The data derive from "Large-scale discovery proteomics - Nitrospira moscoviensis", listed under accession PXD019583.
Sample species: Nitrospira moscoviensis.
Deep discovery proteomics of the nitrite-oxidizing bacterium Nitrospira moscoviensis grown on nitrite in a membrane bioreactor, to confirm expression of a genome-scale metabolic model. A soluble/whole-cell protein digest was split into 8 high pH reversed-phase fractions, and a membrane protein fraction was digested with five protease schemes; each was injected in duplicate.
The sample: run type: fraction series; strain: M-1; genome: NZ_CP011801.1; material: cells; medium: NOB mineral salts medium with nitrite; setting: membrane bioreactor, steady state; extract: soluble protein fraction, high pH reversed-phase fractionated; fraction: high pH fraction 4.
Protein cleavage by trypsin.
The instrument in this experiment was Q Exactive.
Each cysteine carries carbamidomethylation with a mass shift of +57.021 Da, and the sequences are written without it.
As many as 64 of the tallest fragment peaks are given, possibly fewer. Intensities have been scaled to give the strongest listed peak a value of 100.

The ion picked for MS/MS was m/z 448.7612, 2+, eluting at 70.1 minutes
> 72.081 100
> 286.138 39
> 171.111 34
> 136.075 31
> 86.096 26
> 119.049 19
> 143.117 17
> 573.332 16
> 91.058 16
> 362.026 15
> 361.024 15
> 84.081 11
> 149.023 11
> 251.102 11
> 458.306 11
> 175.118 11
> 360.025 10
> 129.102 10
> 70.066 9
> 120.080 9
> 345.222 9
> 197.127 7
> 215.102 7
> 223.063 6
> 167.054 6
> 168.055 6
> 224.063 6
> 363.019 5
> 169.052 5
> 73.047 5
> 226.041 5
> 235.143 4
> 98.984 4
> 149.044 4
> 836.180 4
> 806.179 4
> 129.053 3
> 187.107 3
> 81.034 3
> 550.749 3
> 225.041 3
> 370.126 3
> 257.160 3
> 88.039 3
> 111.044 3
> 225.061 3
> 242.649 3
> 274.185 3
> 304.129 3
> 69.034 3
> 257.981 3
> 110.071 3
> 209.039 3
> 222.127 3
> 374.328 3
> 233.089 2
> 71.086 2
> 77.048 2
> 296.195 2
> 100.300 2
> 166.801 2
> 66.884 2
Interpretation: [Gln->pyro-Glu]-QIVDLAVR (very strong, 99%)
Theoretical neutral mass: 895.5127 Da
Intensity explained: 33%
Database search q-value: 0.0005
Source protein: Pyruvate carboxylase, subunit A (pycA, A0A0K2GAB2)
Position in protein: 89-96
Organism: Nitrospira moscoviensis
Neutral mass: 895.508 Da
Order not shown by the fragments: Q1-V3
Peaks accounted for:
imm. V 72.081
imm. L/I 86.096
imm. D 88.039
y1 175.118
a2 197.127
y2-NH3 257.160
y2 274.185
a3 296.195
y3 345.222
y4 458.306
y5 573.332